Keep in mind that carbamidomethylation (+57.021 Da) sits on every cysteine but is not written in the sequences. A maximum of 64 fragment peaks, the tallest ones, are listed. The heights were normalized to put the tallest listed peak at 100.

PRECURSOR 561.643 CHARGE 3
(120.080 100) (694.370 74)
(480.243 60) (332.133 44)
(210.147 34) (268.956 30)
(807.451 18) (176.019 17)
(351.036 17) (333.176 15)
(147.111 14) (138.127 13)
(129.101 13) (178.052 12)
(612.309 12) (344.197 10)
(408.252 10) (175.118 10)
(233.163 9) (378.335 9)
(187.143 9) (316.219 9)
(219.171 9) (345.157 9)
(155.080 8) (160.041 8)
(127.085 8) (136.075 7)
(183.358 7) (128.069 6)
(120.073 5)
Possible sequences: {"GPINFTVFLTLFGEK": "very likely, 90%"}
Elemental formula: C82H123N17O21
Monoisotopic mass: 1681.9079 Da
Cleavages seen: 6 of 14
Peak labels:
147.11: y1
333.18: y3
480.24: y4
694.37: y6
807.45: y7
155.08: b2
129.10: y1-H2O
612.31: b6-H2O
127.09: a2
120.08: immonium F

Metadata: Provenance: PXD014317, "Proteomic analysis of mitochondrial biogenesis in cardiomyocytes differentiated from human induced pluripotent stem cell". The study covers Homo sapiens and Mus musculus. The sample: material: iPSC-derived cardiomyocytes; time: day 115 of differentiation; extract: mitochondria-enriched protein extract. Proteins were cut into peptides with trypsin. Spectra from Q Exactive.